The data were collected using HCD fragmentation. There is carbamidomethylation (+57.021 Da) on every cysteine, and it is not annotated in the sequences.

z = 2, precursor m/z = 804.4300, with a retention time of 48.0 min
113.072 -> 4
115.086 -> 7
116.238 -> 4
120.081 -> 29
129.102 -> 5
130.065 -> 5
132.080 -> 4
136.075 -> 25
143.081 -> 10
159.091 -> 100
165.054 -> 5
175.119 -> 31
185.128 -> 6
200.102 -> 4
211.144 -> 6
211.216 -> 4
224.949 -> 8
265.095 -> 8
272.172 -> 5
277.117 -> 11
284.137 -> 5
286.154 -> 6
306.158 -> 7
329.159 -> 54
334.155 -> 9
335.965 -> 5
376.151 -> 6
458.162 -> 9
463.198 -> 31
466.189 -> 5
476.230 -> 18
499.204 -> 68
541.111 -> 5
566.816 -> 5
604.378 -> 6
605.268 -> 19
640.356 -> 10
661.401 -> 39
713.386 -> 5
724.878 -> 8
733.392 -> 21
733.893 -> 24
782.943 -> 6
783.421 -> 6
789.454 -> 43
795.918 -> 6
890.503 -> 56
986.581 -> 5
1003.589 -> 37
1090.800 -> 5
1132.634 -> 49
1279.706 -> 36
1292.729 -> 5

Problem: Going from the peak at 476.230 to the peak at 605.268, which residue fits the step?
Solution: Observed 129.038, residue mass 129.043, matched to glutamate (E).

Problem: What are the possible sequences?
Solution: {"(+43.01)-VWFELTQGSITKR": "firm"}

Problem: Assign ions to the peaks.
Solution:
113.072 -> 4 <none>
115.086 -> 7 <a1>
116.238 -> 4 <none>
120.081 -> 29 <immonium F>
129.102 -> 5 <none>
130.065 -> 5 <none>
132.080 -> 4 <none>
136.075 -> 25 <none>
143.081 -> 10 <b1>
159.091 -> 100 <immonium W>
165.054 -> 5 <none>
175.119 -> 31 <y1>
185.128 -> 6 <none>
200.102 -> 4 <none>
211.144 -> 6 <none>
211.216 -> 4 <none>
224.949 -> 8 <none>
265.095 -> 8 <none>
272.172 -> 5 <none>
277.117 -> 11 <internal FE>
284.137 -> 5 <none>
286.154 -> 6 <none>
306.158 -> 7 <internal WF-CO>
329.159 -> 54 <b2>
334.155 -> 9 <internal WF>
335.965 -> 5 <none>
376.151 -> 6 <none>
458.162 -> 9 <none>
463.198 -> 31 <internal WFE>
466.189 -> 5 <none>
476.230 -> 18 <b3>
499.204 -> 68 <none>
541.111 -> 5 <none>
566.816 -> 5 <y10++>
604.378 -> 6 <y5>
605.268 -> 19 <b4>
640.356 -> 10 <y11++>
661.401 -> 39 <y6>
713.386 -> 5 <none>
724.878 -> 8 <y12-NH3++>
733.392 -> 21 <y12++>
733.893 -> 24 <y12++ isotope>
782.943 -> 6 <none>
783.421 -> 6 <none>
789.454 -> 43 <y7>
795.918 -> 6 <p-NH3++>
890.503 -> 56 <y8>
986.581 -> 5 <none>
1003.589 -> 37 <y9>
1090.800 -> 5 <none>
1132.634 -> 49 <y10>
1279.706 -> 36 <y11>
1292.729 -> 5 <none>

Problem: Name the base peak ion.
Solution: The m/z 159.091 peak is immonium W, meaning the immonium ion of tryptophan.

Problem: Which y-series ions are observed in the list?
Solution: y1, y5, y6, y7, y8, y9, y10, y11 and y12.

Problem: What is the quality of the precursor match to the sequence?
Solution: Computed m/z 804.4306, giving -0.8 ppm error.

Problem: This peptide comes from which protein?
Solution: Multimerin-2 (MMRN2, Q9H8L6), residues 922 to 934.